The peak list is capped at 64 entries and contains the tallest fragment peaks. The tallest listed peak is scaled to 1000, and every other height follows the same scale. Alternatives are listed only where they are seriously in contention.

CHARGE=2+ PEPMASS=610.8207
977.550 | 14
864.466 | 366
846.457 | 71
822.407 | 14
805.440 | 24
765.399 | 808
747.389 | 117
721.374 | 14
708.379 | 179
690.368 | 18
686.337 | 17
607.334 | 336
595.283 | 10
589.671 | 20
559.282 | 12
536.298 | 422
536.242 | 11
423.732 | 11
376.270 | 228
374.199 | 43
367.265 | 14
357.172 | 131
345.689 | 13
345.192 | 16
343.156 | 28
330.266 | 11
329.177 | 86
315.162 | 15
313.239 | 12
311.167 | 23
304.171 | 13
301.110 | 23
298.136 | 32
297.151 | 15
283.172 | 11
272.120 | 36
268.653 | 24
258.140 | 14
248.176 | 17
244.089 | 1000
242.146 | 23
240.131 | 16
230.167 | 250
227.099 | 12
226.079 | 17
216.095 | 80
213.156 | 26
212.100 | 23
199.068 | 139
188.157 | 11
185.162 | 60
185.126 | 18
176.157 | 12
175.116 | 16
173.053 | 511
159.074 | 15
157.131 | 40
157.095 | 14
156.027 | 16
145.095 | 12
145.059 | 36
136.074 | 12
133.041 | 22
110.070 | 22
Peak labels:
C(cam) immonium 133.041
a2 145.059
internal VG 157.095
internal AI-CO 157.131
internal GT 159.074
b2 173.053
internal AI 185.126
internal IV-CO 185.162
internal IV 213.156
a3 216.095
b3-H2O 226.079
tag ion 230.167
internal VGT-H2O 240.131
internal GAI 242.146
b3 244.089
internal VGT 258.140
a4 329.177
b4 357.172
y5-H2O(2+) 374.199
y1 376.270
y6-H2O(2+) 423.732
y2 536.298
y3 607.334
y4-H2O 690.368
y4 708.379
y5-H2O 747.389
y5 765.399
y6-H2O 846.457
y6 864.466
y7 977.550
Possible sequences: {"DGAIVGTAC(+57.02)K(+229.16)": 0.99}
Chemical formula: C48[13C]4H90N13[15N]O17S | Calculated mass: 1219.6434 Da | Precursor error: -13.5 ppm | Matched intensity: 88% | Cleavages seen: 8 of 9 | Precursor neutral mass: 1219.627 Da | Order not shown by the fragments: D1-G2

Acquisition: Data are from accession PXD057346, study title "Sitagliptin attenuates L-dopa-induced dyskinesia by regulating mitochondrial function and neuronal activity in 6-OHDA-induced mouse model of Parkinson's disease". Sample organism: Mus musculus. Experimental condition: run type: fraction series; material: striatum; mixed conditions: vehicle + L-dopa and sitagliptin + L-dopa; fraction: fraction 01. Digestion enzyme: trypsin. Setup: Orbitrap Exploris 240, HCD.